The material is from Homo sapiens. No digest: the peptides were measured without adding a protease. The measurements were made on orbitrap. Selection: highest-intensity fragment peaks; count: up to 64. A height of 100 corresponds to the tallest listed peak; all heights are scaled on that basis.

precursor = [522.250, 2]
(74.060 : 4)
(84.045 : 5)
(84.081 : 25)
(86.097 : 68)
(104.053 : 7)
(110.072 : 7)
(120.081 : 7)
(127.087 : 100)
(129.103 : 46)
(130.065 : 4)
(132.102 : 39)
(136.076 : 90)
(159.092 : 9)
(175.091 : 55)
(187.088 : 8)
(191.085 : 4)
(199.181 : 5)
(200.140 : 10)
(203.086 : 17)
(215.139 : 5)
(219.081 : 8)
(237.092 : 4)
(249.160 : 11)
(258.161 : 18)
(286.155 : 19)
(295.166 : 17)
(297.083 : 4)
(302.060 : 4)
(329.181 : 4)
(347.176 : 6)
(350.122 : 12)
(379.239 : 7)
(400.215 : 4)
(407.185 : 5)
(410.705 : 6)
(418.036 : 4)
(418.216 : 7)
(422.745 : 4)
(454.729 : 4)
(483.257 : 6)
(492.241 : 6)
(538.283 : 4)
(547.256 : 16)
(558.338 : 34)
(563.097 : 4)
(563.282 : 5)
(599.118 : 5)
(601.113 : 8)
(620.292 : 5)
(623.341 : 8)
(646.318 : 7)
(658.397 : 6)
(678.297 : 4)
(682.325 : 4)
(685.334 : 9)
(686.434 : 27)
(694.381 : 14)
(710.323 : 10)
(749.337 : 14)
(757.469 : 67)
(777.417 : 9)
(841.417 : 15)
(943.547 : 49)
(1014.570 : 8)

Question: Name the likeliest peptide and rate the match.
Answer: AMM[+15.9949]AKAEYL
Confidence: very strong, 99%

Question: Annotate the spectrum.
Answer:
mz,ion
84.045,imm E-H2O
84.081,imm K-NH3
86.097,imm L/I
104.053,imm M
132.102,y1
136.076,imm Y
175.091,a2
203.086,b2
295.166,y2
329.181,KAE internal
347.176,M[+15.9949]AK internal
350.122,b3
418.216,M[+15.9949]AKA internal
620.292,b6
623.341,y5
685.334,b7-CH4SO
694.381,y6
749.337,b7
777.417,y7-CH4SO
841.417,y7